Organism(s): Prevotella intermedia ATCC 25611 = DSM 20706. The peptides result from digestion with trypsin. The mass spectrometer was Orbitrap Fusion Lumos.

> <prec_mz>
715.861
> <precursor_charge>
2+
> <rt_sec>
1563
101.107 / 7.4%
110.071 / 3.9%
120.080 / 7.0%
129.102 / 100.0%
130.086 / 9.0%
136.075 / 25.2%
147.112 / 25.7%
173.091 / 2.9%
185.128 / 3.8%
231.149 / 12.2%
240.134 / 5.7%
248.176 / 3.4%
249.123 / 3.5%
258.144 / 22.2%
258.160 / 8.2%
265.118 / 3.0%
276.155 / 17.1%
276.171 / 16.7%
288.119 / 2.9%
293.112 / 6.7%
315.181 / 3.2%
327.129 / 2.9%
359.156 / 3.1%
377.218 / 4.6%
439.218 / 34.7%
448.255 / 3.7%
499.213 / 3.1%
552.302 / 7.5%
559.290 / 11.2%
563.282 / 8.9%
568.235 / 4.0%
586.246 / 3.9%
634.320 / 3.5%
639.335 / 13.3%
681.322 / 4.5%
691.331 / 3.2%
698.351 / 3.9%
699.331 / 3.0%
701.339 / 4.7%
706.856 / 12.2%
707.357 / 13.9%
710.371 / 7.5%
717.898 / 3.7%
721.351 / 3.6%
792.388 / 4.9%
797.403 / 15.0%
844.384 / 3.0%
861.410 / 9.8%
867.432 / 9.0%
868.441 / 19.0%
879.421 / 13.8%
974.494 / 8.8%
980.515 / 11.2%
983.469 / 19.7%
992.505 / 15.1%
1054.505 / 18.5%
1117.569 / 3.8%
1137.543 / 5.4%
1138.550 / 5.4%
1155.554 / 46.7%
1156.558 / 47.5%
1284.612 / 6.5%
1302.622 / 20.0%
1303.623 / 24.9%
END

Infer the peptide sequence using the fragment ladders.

Precursor: m/z 715.861; charge: 2+; neutral mass: 1429.707 Da.

y fragments, read from the C-terminus, starting with one water and one proton (19.018):
y1 147.112: +128.094 = K
y2 276.155: +129.043 = E
y3 439.218: +163.063 = Y
y4 552.302: +113.084 = L/I
y5 639.335: +87.033 = S
y6 710.371: +71.036 = A
y7 797.403: +87.032 = S
y8 868.441: +71.038 = A
y9 983.469: +115.028 = D
y10 1054.505: +71.036 = A
y12 1302.622: +248.117 = a mass that would fit F + T
From the last y ion up to MH+: 128.09 = K

Series: b; read from: N-terminus; start: a proton (1.007):
b2 276.171: +275.164 = a mass that would fit F + K
b3 377.218: +101.047 = T
b4 448.255: +71.037 = A
b5 563.282: +115.027 = D
b6 634.320: +71.038 = A
b7 721.351: +87.031 = S
b8 792.388: +71.037 = A
b9 879.421: +87.033 = S
b10 992.505: +113.084 = L/I
b12 1284.612: +292.107 = a mass that would fit E + Y
Last b -> MH+ - H2O (whole peptide): 128.09 = K

Across the two ladders, b 276.171 to the complement of y 1302.622: 147.07 = F

The assignment is KFTADASASIYEK, and calculation gives its mass as 1429.709 Da. Telling L from I takes more than these masses.

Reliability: near certain
Peak assignments:
* 101.107 = a(1)
* 120.080 = imm(F)
* 129.102 = y(1)-H2O
* 130.086 = y(1)-NH3
* 136.075 = imm(Y)
* 147.112 = y(1)
* 173.091 = int(TA)
* 248.176 = a(2)
* 249.123 = int(FT)
* 258.144 = y(2)-H2O
* 258.160 = b(2)-H2O
* 265.118 = int(YE-CO)
* 276.155 = y(2)
* 276.171 = b(2)
* 288.119 = int(TAD)
* 293.112 = int(YE)
* 359.156 = int(TADA)
* 377.218 = b(3)
* 439.218 = y(3)
* 448.255 = b(4)
* 552.302 = y(4)
* 563.282 = b(5)
* 634.320 = b(6)
* 639.335 = y(5)
* 706.856 = parent-H2O^2
* 707.357 = parent-H2O^2 isotope
* 710.371 = y(6)
* 721.351 = b(7)
* 792.388 = b(8)
* 797.403 = y(7)
* 861.410 = b(9)-H2O
* 868.441 = y(8)
* 879.421 = b(9)
* 974.494 = b(10)-H2O
* 983.469 = y(9)
* 992.505 = b(10)
* 1054.505 = y(10)
* 1138.550 = b(11)-NH3
* 1284.612 = b(12)
* 1302.622 = y(12)
* 1303.623 = y(12) isotope